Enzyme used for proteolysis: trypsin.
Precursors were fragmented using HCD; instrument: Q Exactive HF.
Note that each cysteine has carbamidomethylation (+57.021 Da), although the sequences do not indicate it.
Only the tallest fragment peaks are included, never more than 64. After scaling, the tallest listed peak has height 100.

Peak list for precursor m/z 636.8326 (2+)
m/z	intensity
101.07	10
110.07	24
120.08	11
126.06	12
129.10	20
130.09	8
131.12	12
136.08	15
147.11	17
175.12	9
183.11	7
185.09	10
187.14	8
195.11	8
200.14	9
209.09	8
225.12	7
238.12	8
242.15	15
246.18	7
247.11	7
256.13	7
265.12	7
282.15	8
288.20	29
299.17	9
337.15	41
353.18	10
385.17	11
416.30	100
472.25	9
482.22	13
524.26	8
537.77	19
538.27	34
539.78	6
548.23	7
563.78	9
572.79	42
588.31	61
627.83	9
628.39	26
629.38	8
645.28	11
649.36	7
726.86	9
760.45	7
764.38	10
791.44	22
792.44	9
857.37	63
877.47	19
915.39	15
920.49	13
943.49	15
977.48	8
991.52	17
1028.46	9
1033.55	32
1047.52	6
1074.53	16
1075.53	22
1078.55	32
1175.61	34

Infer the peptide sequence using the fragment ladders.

For the precursor at m/z 636.8326 in charge state 2+, the neutral mass is 1271.651 Da.

y-ion series, C-terminus onward, starting at 19.018 (water plus a proton):
y1 147.11: +128.09 = K
y3 416.30: +269.19 = a gap, perhaps L/I + R
y? 791.44: +375.14 = a stretch that the mass alone does not identify
y? 920.49: +129.05 = E
y? 991.52: +71.03 = A
y? 1078.55: +87.03 = S
y? 1175.61: +97.06 = P
From the last y ion to the intact peptide (MH+): 97.05 = P

b series | from N-terminus | start H+ (1.007):
b2 195.11: +194.10 = tentatively P + P
b3 282.15: +87.04 = S
b4 353.18: +71.03 = A
b5 482.22: +129.04 = E
b6 645.28: +163.06 = Y
b8 857.37: +212.09 = a gap, perhaps D + P
The last b ion falls 397.28 short of MH+ minus water, which corresponds to a stretch that the mass alone does not identify

Putting the steps together: PPSAEY<gap 212.09><gap 269.19>K. This is not a full sequence.

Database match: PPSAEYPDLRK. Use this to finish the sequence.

- PD: calculated 212.080, observed 212.09
- LR: calculated 269.185, observed 269.19
Total: 1271.651 Da calculated, 1271.651 Da from the precursor.

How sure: secure, 99%
Fragment matches: y1-H2O = 129.10, y1-NH3 = 130.09, imm Y = 136.08, y1 = 147.11, int(PS) = 185.09, b2 = 195.11, int(PSA-H2O) = 238.12, int(PSA) = 256.13, b3 = 282.15, b4 = 353.18, int(PSAE) = 385.17, y3 = 416.30, b5 = 482.22, y9(2+) = 539.78, int(PSAEY) = 548.23, b10(2+) = 563.78, y10(2+) = 588.31, precursor-H2O(2+) = 627.83, b6 = 645.28, y6 = 791.44, b8 = 857.37, y7 = 920.49, y8 = 991.52, y9 = 1078.55, y10 = 1175.61